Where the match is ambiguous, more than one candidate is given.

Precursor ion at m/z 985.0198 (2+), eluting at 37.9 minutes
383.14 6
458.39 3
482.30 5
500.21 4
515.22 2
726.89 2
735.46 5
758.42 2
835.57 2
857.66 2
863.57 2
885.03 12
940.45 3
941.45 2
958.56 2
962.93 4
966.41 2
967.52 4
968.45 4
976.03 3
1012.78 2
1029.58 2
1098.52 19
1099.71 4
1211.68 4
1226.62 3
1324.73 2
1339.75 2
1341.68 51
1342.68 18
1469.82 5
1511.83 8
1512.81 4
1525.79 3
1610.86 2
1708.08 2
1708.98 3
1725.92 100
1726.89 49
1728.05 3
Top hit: AEVSLKPSQATVQGDVDPK
Reliability: 0.99
Other candidates: -
Modifications: none
Molecular formula: C84H141N23O31
Theoretical neutral mass: 1968.0164 Da
Intensity explained: 83%
Source protein: Heavy metal-binding protein (BAE27_07235, A0A1E7YN78)
Precursor neutral mass: 1968.025 Da
Peak identities: y4 458.39, b5-H2O 482.30, b5 500.21, y10++ 515.22, y14++ 735.46, y7 758.42, y16++ 835.57, y8 857.66, b17++ 863.57, y17++ 885.03, y9 958.56, precursor-H2O++ 976.03, y10 1029.58, b12 1211.68, y12-H2O 1226.62, y13-NH3 1324.73, b13 1339.75, y13 1341.68, y13 isotope 1342.68, y14 1469.82, b15 1511.83, b15 isotope 1512.81, b16 1610.86, b17-NH3 1708.98, b17 1725.92, b17 isotope 1726.89

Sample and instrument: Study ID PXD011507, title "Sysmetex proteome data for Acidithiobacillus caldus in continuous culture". The sample was sourced from Acidithiobacillus caldus. Reference proteome of the acidophilic sulfur-oxidising bacterium Acidithiobacillus caldus grown axenically in continuous culture, part of a biomining project studying planktonic and biofilm cells of single and mixed acidophile cultures on chalcopyrite. Acetone-precipitated proteins dissolved in urea/thiourea, reduced with DTT, alkylated with iodoacetamide, digested with LysC then trypsin, desalted on STAGE tips; nano-LC with a 180 min gradient, Orbitrap MS/MS, positive mode, data-dependent acquisition. Experimental condition: strain: DSM 8584; genome: GCF_000175575.2; setting: axenic continuous culture, 38 °C; medium: Mackintosh basal salt medium with 5 mM potassium tetrathionate, pH 2.0. Protease for the digest: trypsin. Spectra were recorded on LTQ Orbitrap Elite using CID fragmentation. Fragments were measured at unit resolution, so match them within 0.5 m/z.